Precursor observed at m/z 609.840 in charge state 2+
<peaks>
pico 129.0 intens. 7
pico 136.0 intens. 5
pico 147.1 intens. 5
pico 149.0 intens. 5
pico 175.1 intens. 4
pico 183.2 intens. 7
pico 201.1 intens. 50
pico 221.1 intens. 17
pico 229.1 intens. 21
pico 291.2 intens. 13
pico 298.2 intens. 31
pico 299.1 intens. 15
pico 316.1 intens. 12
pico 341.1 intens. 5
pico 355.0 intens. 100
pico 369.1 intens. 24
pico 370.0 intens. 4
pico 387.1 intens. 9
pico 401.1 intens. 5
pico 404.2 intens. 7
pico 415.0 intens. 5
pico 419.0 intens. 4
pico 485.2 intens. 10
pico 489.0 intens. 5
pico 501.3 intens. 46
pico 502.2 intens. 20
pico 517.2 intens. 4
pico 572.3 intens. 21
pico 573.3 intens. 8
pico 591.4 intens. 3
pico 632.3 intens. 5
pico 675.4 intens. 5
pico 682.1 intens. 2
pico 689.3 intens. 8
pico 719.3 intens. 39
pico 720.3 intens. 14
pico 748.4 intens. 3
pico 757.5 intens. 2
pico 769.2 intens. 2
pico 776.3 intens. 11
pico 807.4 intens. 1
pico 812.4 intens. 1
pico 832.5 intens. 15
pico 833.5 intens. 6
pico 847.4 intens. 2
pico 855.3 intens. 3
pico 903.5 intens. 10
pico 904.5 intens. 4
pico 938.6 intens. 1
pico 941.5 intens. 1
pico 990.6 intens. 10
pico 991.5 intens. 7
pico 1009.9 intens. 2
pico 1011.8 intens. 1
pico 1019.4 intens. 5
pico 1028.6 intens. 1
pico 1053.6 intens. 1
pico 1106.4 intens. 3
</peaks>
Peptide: DLSAIFAPLSGK - 99%
Calculated monoisotopic mass: 1217.6656 Da; Share of listed intensity explained: 60%; Cleavages seen: 9 of 11; Precursor neutral mass: 1217.665 Da
Identified fragments: 201.1 is a2; 501.3 is y5; 719.3 is y7; 298.2 is b3-H2O; 369.1 is b4-H2O; 572.3 is y6; 229.1 is b2; 502.2 is y5 M+1; 832.5 is y8; 720.3 is y7 M+1; 291.2 is y3; 316.1 is b3; 990.6 is y10; 903.5 is y9; 387.1 is b4; 573.3 is y6 M+1; 991.5 is y10 M+1; 129.0 is y1-H2O; 404.2 is y4; 833.5 is y8 M+1; 147.1 is y1; 370.0 is b4-H2O M+1; 904.5 is y9 M+1

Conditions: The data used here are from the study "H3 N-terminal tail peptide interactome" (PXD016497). The sample derives from Xenopus laevis. Sample conditions: material: egg extract; extract: biotinylated H3.3 N-terminal tail peptide pull-down, streptavidin beads. The digestion used trypsin. Setup: Orbitrap Fusion, HCD. Low-resolution MS/MS; allow 0.5 m/z on fragment masses.